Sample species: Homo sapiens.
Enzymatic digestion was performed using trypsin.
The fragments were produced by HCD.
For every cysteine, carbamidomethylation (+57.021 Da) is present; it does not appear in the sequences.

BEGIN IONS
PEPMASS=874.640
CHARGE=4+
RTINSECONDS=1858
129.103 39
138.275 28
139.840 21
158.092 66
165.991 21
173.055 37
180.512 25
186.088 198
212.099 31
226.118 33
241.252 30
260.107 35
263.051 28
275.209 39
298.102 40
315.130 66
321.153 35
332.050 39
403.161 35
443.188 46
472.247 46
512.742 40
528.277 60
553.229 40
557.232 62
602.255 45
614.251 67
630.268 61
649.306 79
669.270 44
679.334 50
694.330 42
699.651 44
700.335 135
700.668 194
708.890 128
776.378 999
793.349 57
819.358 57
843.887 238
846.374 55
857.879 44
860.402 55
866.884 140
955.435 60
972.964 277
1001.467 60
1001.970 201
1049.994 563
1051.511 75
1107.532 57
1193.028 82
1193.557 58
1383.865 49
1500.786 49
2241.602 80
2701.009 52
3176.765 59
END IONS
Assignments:
129.103,y1-H2O+
158.092,a2+
173.055,internal DG
186.088,b2+
226.118,internal PQ
275.209,y2+
298.102,b3-NH3+
315.130,b3+
443.188,b4+
557.232,b5+
614.251,b6+
679.334,y6+
700.335,y21+++
700.668,y21+++ iso1
776.378,y7+
793.349,b8-NH3+
860.402,y17++
972.964,y19++
1001.467,y20++
1049.994,y21++
1107.532,y22++
1193.557,y24++
Proposed peptide: NAEQNGPVDGQGDN[Deamidated]PGPQAAEQGTDTAVPSDSDKK 0.40 or NAEQNGPVDGQ[Deamidated]GDNPGPQAAEQGTDTAVPSDSDKK 0.30 or NAEQNGPVDGQGDNPGPQAAEQGTDTAVPSDSDKK picked at isotope +1 0.15
Taxon: Homo sapiens